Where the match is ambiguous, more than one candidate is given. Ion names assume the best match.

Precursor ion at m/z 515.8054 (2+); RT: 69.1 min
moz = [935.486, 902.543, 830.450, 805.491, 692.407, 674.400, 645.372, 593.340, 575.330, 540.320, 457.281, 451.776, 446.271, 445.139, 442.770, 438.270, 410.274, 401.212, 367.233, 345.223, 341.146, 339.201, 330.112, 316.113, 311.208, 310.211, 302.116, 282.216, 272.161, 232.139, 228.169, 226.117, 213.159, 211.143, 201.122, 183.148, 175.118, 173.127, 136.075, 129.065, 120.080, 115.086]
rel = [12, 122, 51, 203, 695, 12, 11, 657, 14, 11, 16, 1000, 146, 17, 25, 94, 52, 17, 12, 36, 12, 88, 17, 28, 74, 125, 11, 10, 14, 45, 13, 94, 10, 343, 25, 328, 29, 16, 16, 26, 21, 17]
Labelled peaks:
ion	m/z
y1	175.118
y2	232.139
y3	345.223
y4	446.271
y5	593.340
y6	692.407
y7	805.491
y8	902.543
y8^2+	451.776
b2	129.065
b3	226.117
b4	339.201
b5	438.270
y5-H2O	575.330
y6-H2O	674.400
y8-H2O^2+	442.770
a4	311.208
a5	410.274
internal PL-CO	183.148
internal PL	211.143
internal LV	213.159
internal TLG	272.161
internal PLV	310.211
internal PLVF	457.281
imm. F	120.080
Likeliest peptide: GAPLVFTLGR 99%
Monoisotopic mass: 1029.5971 Da; Precursor error: -0.8 ppm; Cleavages seen: 8 of 9; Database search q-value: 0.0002; Measured neutral mass: 1029.596 Da; Residues the ladder does not order: G1-A2

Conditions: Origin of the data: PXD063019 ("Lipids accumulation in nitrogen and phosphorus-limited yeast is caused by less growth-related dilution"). The study's record names Yarrowia lipolytica and Rhodotorula toruloides. The sample was digested using trypsin. Precursor fragmentation: HCD.